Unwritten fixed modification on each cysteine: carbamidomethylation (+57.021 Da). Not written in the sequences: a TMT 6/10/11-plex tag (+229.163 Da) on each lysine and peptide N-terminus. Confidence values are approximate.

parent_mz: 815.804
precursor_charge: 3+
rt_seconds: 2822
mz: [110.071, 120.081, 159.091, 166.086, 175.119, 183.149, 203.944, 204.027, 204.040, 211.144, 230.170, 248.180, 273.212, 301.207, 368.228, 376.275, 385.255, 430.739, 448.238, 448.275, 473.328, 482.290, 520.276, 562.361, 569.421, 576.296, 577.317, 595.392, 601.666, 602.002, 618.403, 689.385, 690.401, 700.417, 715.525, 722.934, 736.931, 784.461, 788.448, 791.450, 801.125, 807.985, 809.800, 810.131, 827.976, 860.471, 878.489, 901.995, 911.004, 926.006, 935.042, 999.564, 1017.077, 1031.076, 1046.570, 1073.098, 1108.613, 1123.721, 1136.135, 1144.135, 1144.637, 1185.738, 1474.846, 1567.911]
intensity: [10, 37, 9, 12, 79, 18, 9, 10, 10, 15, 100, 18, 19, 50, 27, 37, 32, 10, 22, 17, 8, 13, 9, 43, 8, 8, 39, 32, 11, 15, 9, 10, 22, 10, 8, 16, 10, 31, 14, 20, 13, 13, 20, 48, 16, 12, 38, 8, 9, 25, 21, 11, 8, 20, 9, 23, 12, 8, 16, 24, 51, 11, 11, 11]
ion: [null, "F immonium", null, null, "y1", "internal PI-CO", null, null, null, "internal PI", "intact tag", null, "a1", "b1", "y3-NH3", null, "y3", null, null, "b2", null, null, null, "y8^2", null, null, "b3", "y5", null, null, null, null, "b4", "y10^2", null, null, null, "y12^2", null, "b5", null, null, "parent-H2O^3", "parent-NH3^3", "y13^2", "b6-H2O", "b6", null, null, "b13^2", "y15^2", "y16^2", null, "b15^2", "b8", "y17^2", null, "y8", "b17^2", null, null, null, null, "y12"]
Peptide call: AFELTSPAFENGKPIPIR [very strong]
Modifications: only the fixed ones
Elemental formula: C108[13C]8H183N25[15N]2O30
Share of listed intensity explained: 66%
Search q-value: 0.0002
Precursor neutral mass: 2444.390 Da
Order not fixed by the main ion series: P7-A8, F9-E10, N11-K13, P14-I15, P16-I17

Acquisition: Sample species: Oceanidesulfovibrio marinus. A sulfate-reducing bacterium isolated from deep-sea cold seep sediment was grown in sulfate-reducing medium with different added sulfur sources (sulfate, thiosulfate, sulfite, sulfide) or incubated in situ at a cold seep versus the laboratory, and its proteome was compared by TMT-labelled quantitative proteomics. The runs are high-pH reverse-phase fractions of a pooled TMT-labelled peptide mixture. Sample details: run type: fraction series; strain: CS1; material: cells. Digestion was done with trypsin. MS instrument: Q Exactive Plus | fragmentation: HCD.